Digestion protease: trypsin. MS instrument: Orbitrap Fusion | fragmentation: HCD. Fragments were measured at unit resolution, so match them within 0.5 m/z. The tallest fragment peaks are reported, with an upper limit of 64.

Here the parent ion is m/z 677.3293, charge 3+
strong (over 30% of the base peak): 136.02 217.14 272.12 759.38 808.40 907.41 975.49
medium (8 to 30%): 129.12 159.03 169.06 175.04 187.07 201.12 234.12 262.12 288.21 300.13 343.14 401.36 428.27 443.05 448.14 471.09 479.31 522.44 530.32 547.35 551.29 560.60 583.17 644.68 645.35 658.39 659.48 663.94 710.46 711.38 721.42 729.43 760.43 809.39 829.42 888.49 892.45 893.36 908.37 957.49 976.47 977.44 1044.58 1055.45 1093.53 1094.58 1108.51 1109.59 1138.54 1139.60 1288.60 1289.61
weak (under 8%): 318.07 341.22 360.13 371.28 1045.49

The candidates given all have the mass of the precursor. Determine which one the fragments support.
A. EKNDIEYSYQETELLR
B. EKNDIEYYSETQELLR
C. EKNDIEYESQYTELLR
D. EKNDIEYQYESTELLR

Final answer: B, EKNDIEYYSETQELLR.

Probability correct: 0.99
Peak identities: immonium Y = 136.02 | y1+ = 175.04 | b3++ = 187.07 | y3++ = 201.12 | y2+ = 288.21 | y6-H2O++ = 371.28 | y3+ = 401.36 | y4+ = 530.32 | y5+ = 658.39 | y5+ isotope = 659.48 | b6+ = 729.43 | y6+ = 759.38 | y6+ isotope = 760.43 | y7+ = 888.49 | b7+ = 892.45 | b7+ isotope = 893.36 | y8-H2O+ = 957.49 | y8+ = 975.49 | y8+ isotope = 976.47 | b8+ = 1055.45 | y9+ = 1138.54 | y9+ isotope = 1139.60